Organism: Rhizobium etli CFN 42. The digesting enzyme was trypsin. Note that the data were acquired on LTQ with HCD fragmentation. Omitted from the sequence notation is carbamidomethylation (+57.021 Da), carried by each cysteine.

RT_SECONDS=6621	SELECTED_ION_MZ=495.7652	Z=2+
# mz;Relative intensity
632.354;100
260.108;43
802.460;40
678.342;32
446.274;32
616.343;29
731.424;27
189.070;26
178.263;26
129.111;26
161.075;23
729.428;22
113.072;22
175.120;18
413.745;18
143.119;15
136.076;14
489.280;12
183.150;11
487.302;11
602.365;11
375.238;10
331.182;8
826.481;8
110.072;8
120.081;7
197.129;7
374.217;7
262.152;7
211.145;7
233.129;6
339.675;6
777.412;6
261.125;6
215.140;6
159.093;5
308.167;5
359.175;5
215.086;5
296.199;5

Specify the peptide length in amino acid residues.
It has 9 residues.

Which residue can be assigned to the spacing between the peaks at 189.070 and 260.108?
Taking the difference yields 71.038, in agreement with alanine (A), residue mass 71.037.

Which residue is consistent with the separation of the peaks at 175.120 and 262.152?
The step is 87.032; serine (S) has residue mass 87.032 and matches it.

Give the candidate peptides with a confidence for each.
GMAVWALSR
Certainty: firm

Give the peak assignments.
175.120 (y1), 262.152 (y2), 375.238 (y3), 446.274 (y4), 632.354 (y5), 731.424 (y6), 802.460 (y7), 189.070 (b2), 260.108 (b3), 359.175 (b4), 308.167 (y5-NH3 2+), 161.075 (a2), 331.182 (a4), 159.093 (imm. W)